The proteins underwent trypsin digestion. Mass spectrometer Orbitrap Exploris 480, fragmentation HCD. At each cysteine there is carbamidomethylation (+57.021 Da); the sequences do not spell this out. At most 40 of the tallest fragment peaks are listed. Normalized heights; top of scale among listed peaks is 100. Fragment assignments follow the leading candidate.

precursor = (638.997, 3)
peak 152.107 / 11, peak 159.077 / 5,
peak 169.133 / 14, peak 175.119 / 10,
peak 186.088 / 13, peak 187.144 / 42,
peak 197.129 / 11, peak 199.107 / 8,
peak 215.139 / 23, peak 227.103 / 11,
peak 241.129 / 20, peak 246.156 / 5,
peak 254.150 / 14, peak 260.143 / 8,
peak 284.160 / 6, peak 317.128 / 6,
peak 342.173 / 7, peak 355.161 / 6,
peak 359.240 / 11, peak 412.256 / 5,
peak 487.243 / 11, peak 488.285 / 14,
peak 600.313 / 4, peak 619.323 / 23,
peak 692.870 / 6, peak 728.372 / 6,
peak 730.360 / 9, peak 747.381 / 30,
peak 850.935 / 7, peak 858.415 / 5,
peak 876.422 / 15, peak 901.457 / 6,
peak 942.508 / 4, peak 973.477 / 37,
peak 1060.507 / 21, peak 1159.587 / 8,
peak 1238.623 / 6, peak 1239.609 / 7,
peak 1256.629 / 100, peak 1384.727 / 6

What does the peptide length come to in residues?
Its length is 18 residues.

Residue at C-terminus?
R, that is, arginine.

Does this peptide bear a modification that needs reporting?
No modification to report.

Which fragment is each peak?
y1	175.12
y2	246.16
y3	359.24
y4	488.29
y5	619.32
y6	747.38
y7	876.42
y8	973.48
y8^2+	487.24
y9	1060.51
y10	1159.59
y11	1256.63
y12	1384.73
y12^2+	692.87
y16^2+	850.94
y17^2+	901.46
b2	215.14
b10	942.51
y6-17	730.36
y7-18	858.42
y11-18	1238.62
y11-17	1239.61
b2-18	197.13
b3-18	254.15
a2	187.14
TG internal	159.08
GAG internal	186.09
PE-28 internal	199.11
PE internal	227.10
MK internal	260.14
PVS internal	284.16
GAGM internal	317.13
PEQ internal	355.16
KPVS internal	412.26

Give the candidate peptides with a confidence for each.
LTGAGMKPVSPEQMELAR
Confidence: secure

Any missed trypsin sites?
Missed cleavages: none.

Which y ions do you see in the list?
y1, y2, y3, y4, y5, y6, y7, y8, y9, y10, y11, y12, y16 and y17.

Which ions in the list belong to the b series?
b2 and b10.

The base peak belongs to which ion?
m/z 1256.629 is due to y11, that is, the last 11 residues (PVSPEQMELAR), charge 1+.